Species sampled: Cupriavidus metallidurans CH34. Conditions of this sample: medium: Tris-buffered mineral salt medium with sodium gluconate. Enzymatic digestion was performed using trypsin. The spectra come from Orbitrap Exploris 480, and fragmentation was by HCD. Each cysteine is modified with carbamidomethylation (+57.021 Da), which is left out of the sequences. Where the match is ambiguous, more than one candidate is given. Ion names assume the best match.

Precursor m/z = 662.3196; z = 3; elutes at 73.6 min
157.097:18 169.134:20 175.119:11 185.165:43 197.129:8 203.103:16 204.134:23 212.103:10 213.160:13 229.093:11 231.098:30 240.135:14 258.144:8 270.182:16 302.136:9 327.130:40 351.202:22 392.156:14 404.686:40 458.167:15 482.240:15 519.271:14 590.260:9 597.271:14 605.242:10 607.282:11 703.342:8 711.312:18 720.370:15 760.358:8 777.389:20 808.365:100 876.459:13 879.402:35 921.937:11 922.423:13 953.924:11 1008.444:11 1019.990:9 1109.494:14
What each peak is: 157.10 -> int(GV) | 203.10 -> int(TE-CO) | 204.13 -> y2 | 212.10 -> int(PN) | 229.09 -> int(NN) | 231.10 -> int(TE) | 240.14 -> int(GVT-H2O) | 258.14 -> int(GVT) | 270.18 -> int(IGV) | 302.14 -> int(TEA) | 327.13 -> int(PND) | 351.20 -> y3 | 392.16 -> int(NNY) | 404.69 -> y7^2+ | 458.17 -> int(PNDM) | 482.24 -> y4 | 590.26 -> b5-NH3 | 597.27 -> y5 | 605.24 -> int(PNDMF) | 607.28 -> b5 | 703.34 -> b6-NH3 | 711.31 -> y6 | 720.37 -> b6 | 760.36 -> b7-NH3 | 777.39 -> b7 | 808.37 -> y7 | 876.46 -> b8 | 879.40 -> y8 | 1008.44 -> y9 | 1109.49 -> y10
Ranked matches:
1. SKNNYIGVTEAPNDMFGK 0.99
Chemical formula: C86H133N23O29S; Calculated mass: 1983.9360 Da; Error: +0.5 ppm; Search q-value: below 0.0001; Source protein: Tyrosine--tRNA ligase (tyrS, Q1LRC3); Residues whose order the peaks leave open: S1-Y5, G17-K18